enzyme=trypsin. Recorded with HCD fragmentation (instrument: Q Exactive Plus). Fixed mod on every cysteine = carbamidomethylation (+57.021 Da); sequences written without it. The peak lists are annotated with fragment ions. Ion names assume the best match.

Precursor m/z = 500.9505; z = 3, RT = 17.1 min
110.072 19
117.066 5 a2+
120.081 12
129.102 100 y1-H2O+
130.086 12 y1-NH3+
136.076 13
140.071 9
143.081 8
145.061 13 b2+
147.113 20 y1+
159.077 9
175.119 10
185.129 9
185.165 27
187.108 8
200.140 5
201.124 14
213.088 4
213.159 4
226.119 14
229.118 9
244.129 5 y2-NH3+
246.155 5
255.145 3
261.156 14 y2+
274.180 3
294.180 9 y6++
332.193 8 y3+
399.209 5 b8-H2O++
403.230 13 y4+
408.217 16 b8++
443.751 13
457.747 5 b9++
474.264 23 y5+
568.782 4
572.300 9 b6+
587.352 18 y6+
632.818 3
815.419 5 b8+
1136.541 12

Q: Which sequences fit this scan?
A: SGAKLDKDVIAAANK
Certainty: 0.99

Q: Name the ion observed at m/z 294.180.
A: You are looking at y6++ at m/z 294.180, which corresponds to the last 6 residues (IAAANK), charge 2+.

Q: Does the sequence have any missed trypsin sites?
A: Number missed: 2, directly after K4 and K7.

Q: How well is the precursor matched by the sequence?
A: The m/z should be 500.9509 in theory, so the error is -0.7 ppm.

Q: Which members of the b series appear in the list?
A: b2, b6, b8 and b9.